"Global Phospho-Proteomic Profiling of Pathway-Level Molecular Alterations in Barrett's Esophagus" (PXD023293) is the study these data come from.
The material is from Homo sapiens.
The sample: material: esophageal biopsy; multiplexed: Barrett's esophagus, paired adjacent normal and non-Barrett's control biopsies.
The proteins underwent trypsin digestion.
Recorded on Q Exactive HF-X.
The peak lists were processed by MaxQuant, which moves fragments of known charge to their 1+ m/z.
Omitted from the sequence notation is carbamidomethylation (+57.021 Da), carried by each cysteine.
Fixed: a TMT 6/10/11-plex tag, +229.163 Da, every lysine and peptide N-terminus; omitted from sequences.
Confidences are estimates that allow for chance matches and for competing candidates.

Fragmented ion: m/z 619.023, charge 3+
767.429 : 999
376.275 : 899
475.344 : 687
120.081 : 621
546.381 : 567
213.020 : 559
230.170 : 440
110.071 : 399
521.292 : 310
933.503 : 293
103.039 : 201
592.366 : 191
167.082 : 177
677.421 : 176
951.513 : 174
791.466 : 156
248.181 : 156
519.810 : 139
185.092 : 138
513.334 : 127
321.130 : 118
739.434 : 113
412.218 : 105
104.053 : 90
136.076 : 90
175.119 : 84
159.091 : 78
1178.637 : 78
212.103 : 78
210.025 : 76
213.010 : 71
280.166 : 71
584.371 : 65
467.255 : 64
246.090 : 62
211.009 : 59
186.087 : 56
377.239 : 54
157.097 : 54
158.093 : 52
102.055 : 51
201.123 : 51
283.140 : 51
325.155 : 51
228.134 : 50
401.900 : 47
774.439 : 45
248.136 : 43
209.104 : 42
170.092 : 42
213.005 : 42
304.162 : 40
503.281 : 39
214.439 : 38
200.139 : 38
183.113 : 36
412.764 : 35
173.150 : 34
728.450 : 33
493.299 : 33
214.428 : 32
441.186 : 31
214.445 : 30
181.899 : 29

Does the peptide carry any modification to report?
The answer is no.

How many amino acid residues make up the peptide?
Length: 13 residues.

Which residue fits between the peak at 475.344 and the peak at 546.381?
Between the peaks lies a gap of 71.037, matching alanine (A), for which the residue mass is 71.037.

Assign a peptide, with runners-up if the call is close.
FGSVFPSLNMAVK
Est. probability: 0.99
Next best: none

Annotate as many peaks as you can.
{"104.053": "imm. M", "120.081": "imm. F", "157.097": "int PS-CO", "167.082": "int PS-H2O", "183.113": "int SL-H2O", "185.092": "int PS", "200.139": "int LN-CO", "201.123": "int SL", "228.134": "int LN", "230.170": "intact tag", "246.090": "int NM", "376.275": "y1", "377.239": "b1", "412.218": "int PSLN", "475.344": "y2", "493.299": "a3", "503.281": "b3-H2O", "521.292": "b3", "546.381": "y3", "677.421": "y4", "739.434": "a5", "767.429": "b5", "774.439": "y5-NH3", "791.466": "y5", "933.503": "b7-H2O", "951.513": "b7", "1178.637": "b9"}

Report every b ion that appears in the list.
b1, b3, b5, b7 and b9.